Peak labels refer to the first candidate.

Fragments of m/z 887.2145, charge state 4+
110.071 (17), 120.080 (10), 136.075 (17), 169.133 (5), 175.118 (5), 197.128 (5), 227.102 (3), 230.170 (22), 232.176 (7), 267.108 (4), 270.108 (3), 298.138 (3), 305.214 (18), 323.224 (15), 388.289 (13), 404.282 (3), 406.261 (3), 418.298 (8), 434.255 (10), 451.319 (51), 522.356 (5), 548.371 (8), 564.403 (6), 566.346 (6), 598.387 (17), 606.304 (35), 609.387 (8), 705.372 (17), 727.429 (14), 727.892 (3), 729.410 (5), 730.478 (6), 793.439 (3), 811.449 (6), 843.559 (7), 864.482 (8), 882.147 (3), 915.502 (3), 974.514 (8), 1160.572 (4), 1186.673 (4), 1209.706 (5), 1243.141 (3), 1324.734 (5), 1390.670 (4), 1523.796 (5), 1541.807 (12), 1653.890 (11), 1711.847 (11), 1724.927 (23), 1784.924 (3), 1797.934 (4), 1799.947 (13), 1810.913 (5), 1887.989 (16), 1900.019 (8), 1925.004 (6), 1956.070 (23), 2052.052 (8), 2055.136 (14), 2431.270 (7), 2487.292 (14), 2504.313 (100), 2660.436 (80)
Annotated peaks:
110.071 → Imm-H
120.080 → Imm-F
136.075 → Imm-Y
305.214 → tag ion
406.261 → a1
434.255 → b1
451.319 → y1
598.387 → y2
727.429 → y3
864.482 → y4
1209.706 → b6
1324.734 → b7
1653.890 → b10
1724.927 → b11
1887.989 → b12
Likeliest peptide: [+304.2071]-EAGSQK[+304.2071]DESLAYYIENQFHEFK[+304.2071] [probable]
Mods: a TMTpro tag on the N-terminus, a TMTpro tag on K6 and a TMTpro tag on K22; Formula: C142[13C]21H244N32[15N]6O49; Calculated mass: 3544.8296 Da; Precursor error: -0.2 ppm; Bonds covered: 10 of 21; Protein: Transferrin receptor protein 1 (Tfrc, Q62351); Protein positions: 158-179; Observed mass: 3544.829 Da; Order not fixed by the main ion series: A2-K6, E8-L10, Y13-F18

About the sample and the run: The sample was obtained from Mus musculus. The study asks whether the phosphatases Phlpp1 and Phlpp2 regulate endochondral ossification and how their loss changes chondrocyte signaling. Chondrocytes from wild type, Phlpp1-/-, Phlpp2-/- and Phlpp1/2 double knockout mice were profiled by TMTpro-multiplexed total and phospho-proteomics, alongside transcriptomics. The sample: material: chondrocytes; extract: total protein (unenriched); fraction: 01. Protein cleavage by trypsin. Source instrument: Orbitrap Fusion Lumos.